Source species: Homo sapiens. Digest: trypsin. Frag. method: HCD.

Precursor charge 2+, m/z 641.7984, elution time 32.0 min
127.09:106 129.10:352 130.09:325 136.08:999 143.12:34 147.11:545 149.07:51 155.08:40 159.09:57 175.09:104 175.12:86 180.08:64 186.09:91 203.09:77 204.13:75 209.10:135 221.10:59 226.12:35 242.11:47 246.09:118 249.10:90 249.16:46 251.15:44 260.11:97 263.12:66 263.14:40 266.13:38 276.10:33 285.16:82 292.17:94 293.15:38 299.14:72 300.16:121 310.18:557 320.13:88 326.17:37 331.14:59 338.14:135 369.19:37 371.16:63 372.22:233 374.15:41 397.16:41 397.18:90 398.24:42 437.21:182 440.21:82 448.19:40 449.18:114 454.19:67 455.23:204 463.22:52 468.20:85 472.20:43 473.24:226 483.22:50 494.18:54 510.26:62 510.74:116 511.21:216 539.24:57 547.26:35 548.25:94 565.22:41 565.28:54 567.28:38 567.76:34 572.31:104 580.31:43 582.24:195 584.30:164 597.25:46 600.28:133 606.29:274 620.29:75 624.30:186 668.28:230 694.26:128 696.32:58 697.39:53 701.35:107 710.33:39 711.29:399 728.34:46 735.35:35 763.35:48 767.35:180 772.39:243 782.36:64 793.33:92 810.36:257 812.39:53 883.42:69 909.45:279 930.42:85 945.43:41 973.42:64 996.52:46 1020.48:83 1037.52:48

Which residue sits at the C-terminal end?
The residue is lysine (K).

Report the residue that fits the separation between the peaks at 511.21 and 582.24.
A difference of 71.03 is observed; it matches alanine (A), residue mass 71.04.

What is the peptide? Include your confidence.
#1 [Carbamyl]-AMQHAEVYYK (prob. 0.99)

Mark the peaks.
y1-H2O+ at 129.10 | y1-NH3+ at 130.09 | imm(Y) at 136.08 | y1+ at 147.11 | int HA at 209.10 | b2+ at 246.09 | int MQ at 260.11 | int VY at 263.14 | int QH at 266.13 | y2-H2O+ at 292.17 | y2-NH3+ at 293.15 | int AEV at 300.16 | y2+ at 310.18 | int HAE-H2O at 320.13 | int HAE at 338.14 | b3+ at 374.15 | b7-NH3++ at 397.16 | int HAEV at 437.21 | y7++ at 455.23 | int AEVY at 463.22 | int MQHA at 468.20 | y3+ at 473.24 | a4+ at 483.22 | b4-NH3+ at 494.18 | y8-NH3++ at 510.74 | b4+ at 511.21 | b5-NH3+ at 565.22 | b5+ at 582.24 | b6-NH3+ at 694.26 | y5+ at 701.35 | b6+ at 711.29 | y6+ at 772.39 | a7+ at 782.36 | b7-NH3+ at 793.33 | b7+ at 810.36 | y7+ at 909.45 | a8+ at 945.43 | b8+ at 973.42 | y8-NH3+ at 1020.48